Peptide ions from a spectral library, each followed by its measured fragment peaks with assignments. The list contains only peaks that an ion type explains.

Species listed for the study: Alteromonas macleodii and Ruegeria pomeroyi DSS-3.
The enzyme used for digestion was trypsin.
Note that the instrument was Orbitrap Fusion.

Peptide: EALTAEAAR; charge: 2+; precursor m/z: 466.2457
157.133	75	AL-CO internal
158.092	81	y1-NH3
173.092	535	a2
175.119	267	y1
183.076	196	b2-H2O
185.128	73	AL internal
187.144	101	LT-CO internal
197.128	71	LT-H2O internal
201.087	433	b2
215.139	116	LT internal
229.129	89	y2-NH3
246.155	97	y2
272.123	59	AEA internal
284.124	16	TAE-H2O internal
286.176	36	a3
296.160	80	b3-H2O
300.166	79	y3-NH3
300.657	13	y6-H2O++
302.135	59	TAE internal
309.663	21	y6++
314.171	30	b3
317.193	360	y3
343.161	16	AEAA internal
357.200	35	y7-H2O++
373.171	34	TAEA internal
392.720	23	y8-H2O++
397.208	130	b4-H2O
415.218	16	b4
428.225	56	y4-H2O
429.209	21	y4-NH3
446.235	534	y4
499.263	19	y5-H2O
500.247	25	y5-NH3
517.272	880	y5
600.309	51	y6-H2O
618.320	999	y6
713.393	40	y7-H2O
731.403	332	y7
802.438	43	y8
Estimated confidence: 0.99

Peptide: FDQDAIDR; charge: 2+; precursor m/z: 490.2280
157.133	126	AI-CO internal
158.092	97	y1-NH3
159.076	44	DA-CO internal
175.119	999	y1
185.128	49	AI internal
187.071	40	DA internal
201.123	72	ID-CO internal
229.118	46	ID internal
235.107	474	a2
244.093	185	DQ internal
245.093	42	b2-H2O
263.102	292	b2
273.119	160	y2-NH3
290.145	393	y2
300.155	41	DAI internal
315.129	69	QDA internal
350.174	265	y6-H2O++
359.120	52	DQD internal
386.204	49	y3-NH3
391.163	41	b3
403.230	357	y3
408.180	38	y7-NH3++
430.156	48	DQDA internal
474.267	972	y4
572.270	60	y5-NH3
589.293	743	y5
699.343	106	y6-H2O
700.324	430	y6-NH3
717.351	674	y6
815.355	74	y7-NH3
832.378	688	y7
Estimated confidence: 0.99

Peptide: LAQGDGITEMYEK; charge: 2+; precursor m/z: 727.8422
157.133	705	a2
185.128	536	b2
230.077	58	GDG internal
257.126	67	AQG internal
258.145	314	y2-H2O
276.155	327	y2
301.114	140	QGD internal
313.186	170	b3
352.201	57	b4-H2O
353.183	82	b4-NH3
362.137	192	TEM internal
372.151	65	AQGD internal
424.154	87	EMY internal
439.219	637	y3
570.259	612	y4
626.777	415	y11-H2O++
627.279	484	y11-H2O++ iso1
681.294	82	y5-H2O
699.297	278	y5
782.341	67	y6-H2O
800.349	999	y6
913.431	103	y7
970.450	438	y8
1085.487	200	y9
1124.494	80	y10-H2O
1125.504	86	y10-H2O iso1
1142.504	803	y10
1253.538	245	y11-NH3
1254.537	280	y11-NH3 iso1
1270.563	62	y11
1271.572	79	y11 iso1
1341.599	94	y12
Estimated confidence: 0.99

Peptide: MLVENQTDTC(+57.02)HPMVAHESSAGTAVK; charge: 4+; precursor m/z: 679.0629
171.112	43	VA internal
185.165	105	LV-CO internal
201.123	146	y4-NH3++
213.159	40	LV internal
217.137	999	a2
226.082	117	EN-H2O internal
229.100	18	PM internal
229.118	122	VE internal
243.109	99	NQ internal
244.092	41	EN internal
245.131	474	b2
246.181	53	y2
298.096	26	C(+57.02)H internal
317.219	39	y3
343.160	31	VEN internal
344.197	48	b3
354.140	39	HES internal
475.289	33	y5
493.749	65	y10++
546.326	16	y6
633.352	38	y7
644.326	54	y13++
666.973	30	y19+++
692.846	132	y14++
720.389	94	y8
752.369	16	y15-H2O++
761.375	40	y15++
779.342	54	b13++
823.703	16	y23+++
841.386	37	y16++
849.431	132	y9
891.913	55	y17++
949.433	70	y18++
949.931	93	y18++ iso1
986.492	78	y10
990.945	16	y19-H2O++
991.443	45	y19-NH3++
999.952	110	y19++
1000.452	161	y19++ iso1
1055.463	48	y20-NH3++
1057.532	60	y11
1121.001	39	y21++
1384.683	99	y14
Estimated confidence: 0.99